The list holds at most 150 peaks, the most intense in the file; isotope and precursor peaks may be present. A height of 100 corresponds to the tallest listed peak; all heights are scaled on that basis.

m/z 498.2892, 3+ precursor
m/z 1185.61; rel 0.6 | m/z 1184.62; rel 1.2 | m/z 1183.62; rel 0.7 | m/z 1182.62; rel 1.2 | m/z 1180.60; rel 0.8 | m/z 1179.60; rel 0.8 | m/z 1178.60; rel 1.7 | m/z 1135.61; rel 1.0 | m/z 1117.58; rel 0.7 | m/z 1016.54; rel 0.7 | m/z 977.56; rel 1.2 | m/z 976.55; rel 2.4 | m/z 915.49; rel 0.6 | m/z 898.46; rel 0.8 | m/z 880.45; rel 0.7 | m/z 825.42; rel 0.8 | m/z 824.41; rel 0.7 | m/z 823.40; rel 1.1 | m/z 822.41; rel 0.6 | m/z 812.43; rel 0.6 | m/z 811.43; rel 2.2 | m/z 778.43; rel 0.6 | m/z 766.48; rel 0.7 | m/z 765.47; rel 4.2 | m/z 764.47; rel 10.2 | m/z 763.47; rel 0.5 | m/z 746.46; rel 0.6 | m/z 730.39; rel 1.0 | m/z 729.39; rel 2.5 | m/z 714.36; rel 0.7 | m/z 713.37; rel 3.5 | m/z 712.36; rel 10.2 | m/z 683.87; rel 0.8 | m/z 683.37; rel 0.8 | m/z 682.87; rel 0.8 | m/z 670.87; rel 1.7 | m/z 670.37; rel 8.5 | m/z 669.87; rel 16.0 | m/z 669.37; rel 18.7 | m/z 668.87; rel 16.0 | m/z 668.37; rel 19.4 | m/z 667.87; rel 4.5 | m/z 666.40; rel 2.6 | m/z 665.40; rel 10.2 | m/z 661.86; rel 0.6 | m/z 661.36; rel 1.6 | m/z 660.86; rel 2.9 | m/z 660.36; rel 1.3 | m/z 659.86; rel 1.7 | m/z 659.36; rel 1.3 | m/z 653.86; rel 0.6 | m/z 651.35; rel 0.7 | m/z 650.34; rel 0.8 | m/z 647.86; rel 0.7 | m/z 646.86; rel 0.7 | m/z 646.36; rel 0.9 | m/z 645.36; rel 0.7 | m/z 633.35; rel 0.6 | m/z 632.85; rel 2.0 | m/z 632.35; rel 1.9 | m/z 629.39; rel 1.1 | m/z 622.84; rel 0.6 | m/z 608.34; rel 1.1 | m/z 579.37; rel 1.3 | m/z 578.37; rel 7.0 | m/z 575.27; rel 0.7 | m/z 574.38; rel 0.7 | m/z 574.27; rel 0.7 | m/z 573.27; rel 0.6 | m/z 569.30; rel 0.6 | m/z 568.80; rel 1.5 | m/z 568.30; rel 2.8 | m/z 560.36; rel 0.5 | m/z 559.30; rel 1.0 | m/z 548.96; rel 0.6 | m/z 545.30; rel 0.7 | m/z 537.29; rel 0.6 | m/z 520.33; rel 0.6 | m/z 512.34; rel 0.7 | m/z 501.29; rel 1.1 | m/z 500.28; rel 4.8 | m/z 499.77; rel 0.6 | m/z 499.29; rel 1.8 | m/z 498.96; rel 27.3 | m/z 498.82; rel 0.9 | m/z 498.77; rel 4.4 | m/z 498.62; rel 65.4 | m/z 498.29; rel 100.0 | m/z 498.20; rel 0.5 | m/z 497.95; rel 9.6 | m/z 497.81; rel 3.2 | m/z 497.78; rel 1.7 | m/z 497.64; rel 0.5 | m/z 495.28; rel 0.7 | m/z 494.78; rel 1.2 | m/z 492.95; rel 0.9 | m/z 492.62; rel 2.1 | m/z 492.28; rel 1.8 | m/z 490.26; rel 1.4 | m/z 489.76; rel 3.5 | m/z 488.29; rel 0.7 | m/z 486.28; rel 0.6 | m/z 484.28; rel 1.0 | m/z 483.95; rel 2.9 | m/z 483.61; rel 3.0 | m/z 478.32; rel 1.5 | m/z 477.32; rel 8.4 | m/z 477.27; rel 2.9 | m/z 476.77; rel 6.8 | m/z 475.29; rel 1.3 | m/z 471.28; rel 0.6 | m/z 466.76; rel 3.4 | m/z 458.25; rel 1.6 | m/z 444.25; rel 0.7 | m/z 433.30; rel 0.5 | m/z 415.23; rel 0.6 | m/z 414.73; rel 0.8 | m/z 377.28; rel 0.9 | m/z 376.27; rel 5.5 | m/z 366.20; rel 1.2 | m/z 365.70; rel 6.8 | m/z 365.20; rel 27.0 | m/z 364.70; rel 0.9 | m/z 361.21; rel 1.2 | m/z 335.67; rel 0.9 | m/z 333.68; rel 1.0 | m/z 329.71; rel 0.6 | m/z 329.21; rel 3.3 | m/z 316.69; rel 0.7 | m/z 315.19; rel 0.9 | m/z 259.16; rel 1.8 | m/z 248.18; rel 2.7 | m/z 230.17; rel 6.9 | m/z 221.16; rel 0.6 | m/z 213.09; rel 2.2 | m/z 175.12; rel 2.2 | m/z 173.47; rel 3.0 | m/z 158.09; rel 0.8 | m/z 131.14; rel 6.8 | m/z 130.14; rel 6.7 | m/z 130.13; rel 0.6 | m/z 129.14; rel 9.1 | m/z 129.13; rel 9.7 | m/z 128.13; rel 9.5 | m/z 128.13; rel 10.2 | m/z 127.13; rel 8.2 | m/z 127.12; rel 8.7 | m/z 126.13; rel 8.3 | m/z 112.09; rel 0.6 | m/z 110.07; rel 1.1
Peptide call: [TMT6plex]-MRPDVSTTK[TMT6plex], almost certain
Elemental formula: C58[13C]8H115N15[15N]2O19S
Precursor error: -1.8 ppm
Share of listed intensity explained: 67%
Backbone bonds with an ion: 7 of 8
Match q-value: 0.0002
Organism: Chaetomium thermophilum
Observed mass: 1491.846 Da
Residues whose order the peaks leave open: P3-D4
Assigned peaks: 112.09 is immonium R-NH3, 126.13 is reporter, 127.12 is reporter, 127.13 is reporter, 128.13 is reporter, 128.13 is reporter, 129.13 is reporter, 129.14 is reporter, 130.13 is reporter, 130.14 is reporter, 131.14 is reporter, 213.09 is PD internal, 230.17 is tag ion, 259.16 is b2^2, 361.21 is b1, 365.20 is b4^2, 365.70 is b4^2 13C, 366.20 is b4^2 13C2, 376.27 is y1, 377.28 is y1 13C, 414.73 is b5^2, 415.23 is b5^2 13C, 458.25 is b6^2, 477.32 is y2, 478.32 is y2 13C, 492.28 is precursor-H2O^3, 492.62 is precursor-H2O^3 13C, 492.95 is precursor-H2O^3 13C2, 498.29 is precursor^3, 498.62 is precursor^3 13C, 498.96 is precursor^3 13C2, 499.29 is precursor^3 13C3, 500.28 is b2-NH3, 501.29 is b2-NH3 13C, 559.30 is b8^2, 560.36 is y3-H2O, 578.37 is y3, 579.37 is y3 13C, 665.40 is y4, 666.40 is y4 13C, 712.36 is b4-NH3, 713.37 is b4-NH3 13C, 714.36 is b4-NH3 13C2, 729.39 is b4, 730.39 is b4 13C, 746.46 is y5-H2O, 764.47 is y5, 765.47 is y5 13C, 766.48 is y5 13C2, 811.43 is b5-NH3, 812.43 is b5-NH3 13C, 898.46 is b6-NH3, 915.49 is b6, 976.55 is y7, 977.56 is y7 13C, 1016.54 is b7, 1117.58 is b8

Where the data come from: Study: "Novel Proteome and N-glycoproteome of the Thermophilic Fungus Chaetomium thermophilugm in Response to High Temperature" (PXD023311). Sampled organism(s): Thermochaetoides thermophila. Sample conditions: strain: CGMCC 3.17990; material: mycelium; medium: CCM medium; time: 3 days growth; temperature: 30, 50 and 55 °C mixed in one TMT set; fraction: 14. Digestion was done with trypsin. Fragmentation by HCD; spectra measured on Q Exactive Plus.